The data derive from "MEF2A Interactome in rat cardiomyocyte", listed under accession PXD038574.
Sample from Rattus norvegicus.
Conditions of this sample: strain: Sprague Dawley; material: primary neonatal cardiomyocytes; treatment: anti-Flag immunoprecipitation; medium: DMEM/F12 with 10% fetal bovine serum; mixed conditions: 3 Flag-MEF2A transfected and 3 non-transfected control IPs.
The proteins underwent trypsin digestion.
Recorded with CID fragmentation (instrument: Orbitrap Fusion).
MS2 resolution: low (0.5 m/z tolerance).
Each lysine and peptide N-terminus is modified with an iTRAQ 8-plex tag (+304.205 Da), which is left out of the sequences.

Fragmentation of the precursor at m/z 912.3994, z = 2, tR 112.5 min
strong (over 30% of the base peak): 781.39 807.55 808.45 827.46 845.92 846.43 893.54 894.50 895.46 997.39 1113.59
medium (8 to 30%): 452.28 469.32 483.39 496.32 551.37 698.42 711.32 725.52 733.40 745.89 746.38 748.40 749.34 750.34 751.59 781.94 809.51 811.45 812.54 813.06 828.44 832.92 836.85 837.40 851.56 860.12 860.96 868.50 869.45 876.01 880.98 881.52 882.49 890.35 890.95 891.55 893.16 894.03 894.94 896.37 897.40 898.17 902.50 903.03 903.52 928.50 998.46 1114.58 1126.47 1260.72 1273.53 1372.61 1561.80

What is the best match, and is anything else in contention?
M[Oxidation]VFETGQFDDAED
Confidence: 0.99

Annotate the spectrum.
ion	m/z
y6	711.32
y8 +GQ	896.37
y9 +T	997.39
y10 +E	1126.47
y11 +F	1273.53
y12 +V	1372.61
b1 +M[Oxidation]	452.28
b2 +V	551.37
b3 +F	698.42
b4 +E	827.46
b5 +T	928.50
b7 +GQ	1113.59
b8 +F	1260.72
b11 +DDA	1561.80
p-H2O++	903.52
b4 isotope	828.44
y8 isotope	897.40
y9 isotope	998.46
b7 isotope	1114.58